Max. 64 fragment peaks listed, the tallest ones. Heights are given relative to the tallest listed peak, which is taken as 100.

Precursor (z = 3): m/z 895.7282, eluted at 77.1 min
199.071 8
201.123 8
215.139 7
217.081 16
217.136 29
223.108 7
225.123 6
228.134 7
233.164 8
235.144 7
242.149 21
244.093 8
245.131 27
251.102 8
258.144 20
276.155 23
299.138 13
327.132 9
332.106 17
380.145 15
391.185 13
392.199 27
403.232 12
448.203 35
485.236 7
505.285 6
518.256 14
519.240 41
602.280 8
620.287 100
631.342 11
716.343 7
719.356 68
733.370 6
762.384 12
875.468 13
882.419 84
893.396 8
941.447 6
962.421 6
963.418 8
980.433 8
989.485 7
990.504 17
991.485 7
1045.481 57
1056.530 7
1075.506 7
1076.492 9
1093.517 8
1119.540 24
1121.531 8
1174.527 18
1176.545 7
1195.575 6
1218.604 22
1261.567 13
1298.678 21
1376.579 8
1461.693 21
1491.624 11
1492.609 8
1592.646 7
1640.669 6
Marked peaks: {"internal-TD-H2O": 199.071, "internal-SL": 201.123, "internal-LT": 215.139, "internal-TD": 217.081, "a2": 217.136, "internal-IN": 228.134, "internal-AGD": 244.093, "b2": 245.131, "y2-H2O": 258.144, "y2": 276.155, "internal-YY-CO": 299.138, "internal-YY": 327.132, "internal-TDD": 332.106, "internal-SEY": 380.145, "y3": 391.185, "b3": 392.199, "y4": 448.203, "b4": 505.285, "y5": 519.240, "y6-H2O": 602.280, "y6": 620.287, "b6-NH3": 716.343, "y7": 719.356, "b6": 733.370, "y8": 882.419, "b7": 893.396, "b8-H2O": 962.421, "b8-NH3": 963.418, "b8": 980.433, "y9": 1045.481, "b9-H2O": 1075.506, "b9-NH3": 1076.492, "b9": 1093.517, "y10": 1174.527, "b10-H2O": 1176.545, "y11": 1261.567, "y12": 1376.579, "y13": 1491.624, "y14": 1592.646, "b14": 1640.669}
Best hit: IMFINNC[+57.0215]SLTDDSEYYVTAGDEK (near certain)
Mods: carbamidomethylation on C7
Formula: C115H173N27O43S2
Calculated mass: 2684.1622 Da
Precursor error: +0.2 ppm
From protein: Myosin-binding protein C, slow-type (Mybpc1, A0A571BEN1)
Protein positions: 295-317
Protein's organism: Mus musculus
Observed mass: 2684.163 Da
Stretches of unproven order: I1-M2, E22-K23

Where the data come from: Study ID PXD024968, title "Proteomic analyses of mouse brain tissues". Biological source: Mus musculus. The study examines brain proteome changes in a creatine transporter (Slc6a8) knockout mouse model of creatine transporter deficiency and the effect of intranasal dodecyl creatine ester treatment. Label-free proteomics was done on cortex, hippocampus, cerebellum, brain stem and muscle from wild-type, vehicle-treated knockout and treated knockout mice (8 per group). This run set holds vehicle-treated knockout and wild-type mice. Digestion: trypsin. Instrument: Q Exactive HF; fragmentation: HCD.